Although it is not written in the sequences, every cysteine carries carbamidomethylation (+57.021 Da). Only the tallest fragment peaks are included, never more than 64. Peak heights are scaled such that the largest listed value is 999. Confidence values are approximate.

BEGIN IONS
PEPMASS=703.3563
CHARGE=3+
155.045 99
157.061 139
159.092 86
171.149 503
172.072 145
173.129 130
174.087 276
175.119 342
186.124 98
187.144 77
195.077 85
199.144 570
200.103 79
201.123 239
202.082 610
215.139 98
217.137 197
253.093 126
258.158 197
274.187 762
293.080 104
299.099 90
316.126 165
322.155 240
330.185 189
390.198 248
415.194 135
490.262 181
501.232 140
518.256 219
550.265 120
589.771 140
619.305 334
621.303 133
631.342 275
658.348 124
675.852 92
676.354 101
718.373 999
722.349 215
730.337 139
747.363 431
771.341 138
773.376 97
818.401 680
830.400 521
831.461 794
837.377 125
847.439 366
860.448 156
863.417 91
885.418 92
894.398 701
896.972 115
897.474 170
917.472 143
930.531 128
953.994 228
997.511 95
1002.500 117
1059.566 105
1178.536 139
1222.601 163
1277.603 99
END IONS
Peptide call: NSNVETLKM(diox)EVISLQNEK
P(correct): 90%
PTMs: dioxidation on M9
Formula: C87H150N24O34S
Precursor error: +0.2 ppm
Explained intensity: 39%
From protein: DNA repair protein RAD50 (RAD50, Q92878)
Species: Homo sapiens
Precursor neutral mass: 2107.047 Da
Identified fragments: 718.373 is y6; 831.461 is y7; 202.082 is b2; 847.439 is y14^2+; 174.087 is a2; 631.342 is y5; 390.198 is y3; 953.994 is y16^2+; 518.256 is y4; 897.474 is y15^2+ M+1; 316.126 is b3; 1222.601 is y10; 501.232 is y4-17; 589.771 is b10^2+; 1178.536 is b10; 415.194 is b4; 930.531 is y8; 896.972 is y15^2+; 1059.566 is y9; 676.354 is y11^2+ M+1; 1277.603 is b11; 997.511 is y17^2+; 675.852 is y11^2+; 299.099 is b3-17

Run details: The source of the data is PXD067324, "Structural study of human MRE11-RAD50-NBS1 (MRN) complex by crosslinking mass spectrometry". The sample is from Homo sapiens. Sample conditions: material: purified recombinant MRN complex with ATM and DNA; strain: Expi293F (expression host); treatment: BS3 crosslinking with 80 bp dsDNA, ATP and ATM; extract: in-gel trypsin digest. Protein cleavage by trypsin. MS instrument: Orbitrap Exploris 480. Note that fragments of known charge are reported as if singly charged.